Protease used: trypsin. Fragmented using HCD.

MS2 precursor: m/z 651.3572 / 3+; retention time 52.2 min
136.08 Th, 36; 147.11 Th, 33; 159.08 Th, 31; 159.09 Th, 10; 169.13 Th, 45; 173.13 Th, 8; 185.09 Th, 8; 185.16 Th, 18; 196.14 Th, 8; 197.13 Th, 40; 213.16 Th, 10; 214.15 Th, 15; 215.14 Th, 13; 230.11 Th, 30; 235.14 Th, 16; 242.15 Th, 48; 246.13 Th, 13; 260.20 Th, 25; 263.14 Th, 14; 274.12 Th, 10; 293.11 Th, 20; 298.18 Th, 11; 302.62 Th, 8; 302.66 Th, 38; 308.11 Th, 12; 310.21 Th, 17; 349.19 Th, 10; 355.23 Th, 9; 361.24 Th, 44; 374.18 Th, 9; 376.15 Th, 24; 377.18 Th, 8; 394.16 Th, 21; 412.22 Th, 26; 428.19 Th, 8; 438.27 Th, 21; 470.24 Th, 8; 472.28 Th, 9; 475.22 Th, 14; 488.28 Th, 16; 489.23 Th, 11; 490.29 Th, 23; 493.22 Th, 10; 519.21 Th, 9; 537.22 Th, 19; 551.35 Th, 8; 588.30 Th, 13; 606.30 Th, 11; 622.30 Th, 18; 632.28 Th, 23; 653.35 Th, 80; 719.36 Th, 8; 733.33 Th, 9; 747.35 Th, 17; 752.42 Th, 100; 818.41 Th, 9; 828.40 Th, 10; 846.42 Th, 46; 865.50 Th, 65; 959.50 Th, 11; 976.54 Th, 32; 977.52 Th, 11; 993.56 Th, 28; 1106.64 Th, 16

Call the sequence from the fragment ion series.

Precursor record: m/z 651.3572 | charge 3+ | neutral mass 1951.050 Da.

y series, C-terminal end first, starting from the mass of water plus a proton (19.018):
y1 147.11: +128.09 = K
y2 260.20: +113.09 = L/I
y3 361.24: +101.04 = T
y4 490.29: +129.05 = E
y5 653.35: +163.06 = Y
y6 752.42: +99.07 = V
y7 865.50: +113.08 = L/I
y8 993.56: +128.06 = Q
y9 1106.64: +113.08 = L/I
Delta (MH+ - last y): 845.42 = a stretch of undetermined residues

b-ion ladder, read starting at the N-terminus, from a single proton (1.007):
b2 159.08: +158.07 = a gap (could be A + S, or G + T, in either order)
b3 230.11: +71.03 = A
b4 377.18: +147.07 = F
b5 537.22: +160.04 = C(+57.02)
b7 747.35: +210.13 = a gap (could be L/I + P, in either order)
b8 846.42: +99.07 = V
b9 959.50: +113.08 = L/I

The steps fix <gap 158.07>AFC(+57.02)<gap 210.13>VLQLVYETLK, where a mass stands for residues that they leave open. I and L are not distinguished.

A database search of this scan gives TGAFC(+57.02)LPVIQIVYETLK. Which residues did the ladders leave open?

158.07 Da is TG, whose residues add up to 158.069.
210.13 Da is LP, whose residues add up to 210.137.
Whole peptide: calculated 1951.049 Da, measured 1951.050.

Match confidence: very strong
Peak assignments: 147.11 -> y1; 260.20 -> y2; 361.24 -> y3; 490.29 -> y4; 653.35 -> y5; 752.42 -> y6; 865.50 -> y7; 993.56 -> y8; 1106.64 -> y9; 159.08 -> b2; 230.11 -> b3; 377.18 -> b4; 537.22 -> b5; 747.35 -> b7; 846.42 -> b8; 959.50 -> b9; 472.28 -> y4-18; 976.54 -> y8-17; 488.28 -> y8-18^2; 519.21 -> b5-18; 632.28 -> b6-18; 828.40 -> b8-18; 349.19 -> a4; 169.13 -> int PV-28; 185.16 -> int VI-28; 197.13 -> int PV; 213.16 -> int VI; 214.15 -> int IQ-28; 215.14 -> int TL; 235.14 -> int VY-28; 242.15 -> int IQ; 246.13 -> int C(+57.02)L-28; 263.14 -> int VY; 274.12 -> int C(+57.02)L; 293.11 -> int YE; 308.11 -> int FC(+57.02); 310.21 -> int LPV; 355.23 -> int IQI; 376.15 -> int YET-18; 394.16 -> int YET; 438.27 -> int PVIQ; 470.24 -> int C(+57.02)LPV; 551.35 -> int PVIQI; 136.08 -> imm Y